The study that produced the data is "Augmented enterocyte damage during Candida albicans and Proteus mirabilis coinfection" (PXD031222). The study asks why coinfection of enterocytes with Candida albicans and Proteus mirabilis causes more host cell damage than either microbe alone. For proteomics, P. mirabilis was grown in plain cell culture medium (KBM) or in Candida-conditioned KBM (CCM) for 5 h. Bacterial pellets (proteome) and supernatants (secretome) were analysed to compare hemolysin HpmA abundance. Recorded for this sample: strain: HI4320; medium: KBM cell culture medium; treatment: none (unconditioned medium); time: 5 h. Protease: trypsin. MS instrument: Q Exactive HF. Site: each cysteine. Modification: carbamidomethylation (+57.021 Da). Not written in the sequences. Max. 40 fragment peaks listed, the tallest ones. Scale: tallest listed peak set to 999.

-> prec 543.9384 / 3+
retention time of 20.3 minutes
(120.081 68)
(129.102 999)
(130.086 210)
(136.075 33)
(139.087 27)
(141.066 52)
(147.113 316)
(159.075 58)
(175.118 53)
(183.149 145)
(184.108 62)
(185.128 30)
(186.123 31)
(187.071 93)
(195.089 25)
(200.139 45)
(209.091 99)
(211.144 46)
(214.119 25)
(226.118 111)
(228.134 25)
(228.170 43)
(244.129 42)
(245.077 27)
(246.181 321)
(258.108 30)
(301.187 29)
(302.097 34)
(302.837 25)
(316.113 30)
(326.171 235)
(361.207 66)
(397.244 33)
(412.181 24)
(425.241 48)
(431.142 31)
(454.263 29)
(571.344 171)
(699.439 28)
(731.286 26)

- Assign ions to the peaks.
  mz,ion
147.11,y1
246.18,y2
361.21,y3
571.34,y5
699.44,y6
244.13,b2
731.29,b7
129.10,y1-18
130.09,y1-17
228.17,y2-18
226.12,b2-18
412.18,b4-18
258.11,internal-GEA
302.10,internal-ADD
316.11,internal-EAD
326.17,internal-PID
425.24,internal-PIDV
431.14,internal-EADD
454.26,internal-KPID

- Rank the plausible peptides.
  DKGEADDEAKPIDVK (confidence 0.99)

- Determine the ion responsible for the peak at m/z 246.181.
  m/z 246.181 is assigned as y2, that is, the last 2 residues (VK), charge 1+.

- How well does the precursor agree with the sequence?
  The expected m/z is 543.9371, making the error +2.5 ppm.